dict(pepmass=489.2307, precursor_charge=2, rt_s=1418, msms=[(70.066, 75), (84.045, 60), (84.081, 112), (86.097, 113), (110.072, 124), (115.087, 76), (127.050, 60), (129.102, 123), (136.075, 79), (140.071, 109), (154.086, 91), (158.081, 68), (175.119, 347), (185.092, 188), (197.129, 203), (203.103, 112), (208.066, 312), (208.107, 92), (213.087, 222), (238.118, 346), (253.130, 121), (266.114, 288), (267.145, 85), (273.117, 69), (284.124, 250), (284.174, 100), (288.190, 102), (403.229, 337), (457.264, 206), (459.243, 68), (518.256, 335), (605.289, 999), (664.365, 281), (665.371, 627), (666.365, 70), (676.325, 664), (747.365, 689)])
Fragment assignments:
  175.12 y1 +R
  403.23 y3 +ID
  518.26 y4 +D
  605.29 y5 +S
  676.33 y6 +A
  747.37 y7 +A
  273.12 y2-NH3
  213.09 b2-H2O
  284.12 b3-H2O
  203.10 a2
  84.05 imm E-H2O
  86.10 imm L/I
Sequence: ETAASDIDR
Estimated probability: 60%
Next best: ETAASDLDR (35%)
Observed mass: 976.447 Da

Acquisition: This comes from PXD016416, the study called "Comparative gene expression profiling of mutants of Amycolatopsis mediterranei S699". Organism of origin: Amycolatopsis mediterranei S699. Sample details: material: cells. Proteins were subjected to digestion with trypsin. Data acquired on Q Exactive.